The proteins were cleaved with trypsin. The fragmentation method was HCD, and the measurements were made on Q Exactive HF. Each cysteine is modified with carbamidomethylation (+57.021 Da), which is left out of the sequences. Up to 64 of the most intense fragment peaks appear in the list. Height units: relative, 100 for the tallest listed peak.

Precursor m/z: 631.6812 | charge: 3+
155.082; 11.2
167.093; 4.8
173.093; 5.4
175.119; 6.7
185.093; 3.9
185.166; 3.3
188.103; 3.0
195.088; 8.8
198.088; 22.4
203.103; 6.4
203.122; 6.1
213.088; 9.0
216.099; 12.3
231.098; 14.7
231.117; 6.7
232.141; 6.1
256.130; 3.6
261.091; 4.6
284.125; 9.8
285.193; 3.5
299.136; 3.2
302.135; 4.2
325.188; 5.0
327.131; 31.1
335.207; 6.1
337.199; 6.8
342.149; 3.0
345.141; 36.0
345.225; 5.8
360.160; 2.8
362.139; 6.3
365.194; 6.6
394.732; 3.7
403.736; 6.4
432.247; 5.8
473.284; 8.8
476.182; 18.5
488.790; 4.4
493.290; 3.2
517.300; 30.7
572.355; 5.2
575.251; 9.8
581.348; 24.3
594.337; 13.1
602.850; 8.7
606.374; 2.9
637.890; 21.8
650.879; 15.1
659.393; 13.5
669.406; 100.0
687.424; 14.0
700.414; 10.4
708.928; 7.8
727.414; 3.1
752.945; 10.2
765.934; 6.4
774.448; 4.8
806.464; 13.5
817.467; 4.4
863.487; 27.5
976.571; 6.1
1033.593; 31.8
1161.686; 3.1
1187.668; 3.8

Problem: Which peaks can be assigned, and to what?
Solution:
- 175.12: y1
- 232.14: y2
- 345.23: y3
- 473.28: y4
- 572.36: y5
- 669.41: y6
- 335.21: y6(2+)
- 806.46: y7
- 403.74: y7(2+)
- 863.49: y8
- 432.25: y8(2+)
- 976.57: y9
- 488.79: y9(2+)
- 1033.59: y10
- 517.30: y10(2+)
- 1161.69: y11
- 581.35: y11(2+)
- 637.89: y12(2+)
- 687.42: y13(2+)
- 155.08: int(AT-18)
- 167.09: int(GH-28)
- 173.09: int(AT)
- 195.09: int(GH)
- 203.10: int(TE-28)
- 213.09: int(TE-18)
- 231.10: int(TE)
- 284.13: int(ATE-18)
- 302.14: int(ATE)
- 325.19: int(PVQ)
- 365.19: int(GLGH)

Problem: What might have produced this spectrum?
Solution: AATEM(ox)VLKGLGHPVQLGR, probable, 90%

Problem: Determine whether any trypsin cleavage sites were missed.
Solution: Number missed: 1, directly after K8.

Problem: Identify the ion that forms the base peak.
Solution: m/z 669.406 is y6: the last 6 residues (PVQLGR), charge 1+.

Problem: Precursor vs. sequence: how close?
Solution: By calculation the m/z is 631.6840, which means an error of -4.4 ppm.

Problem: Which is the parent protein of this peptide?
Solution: Soluble hydrogenase, small subunit (NITINOP_2642, A0A0S4KWQ8), residues 351 to 368.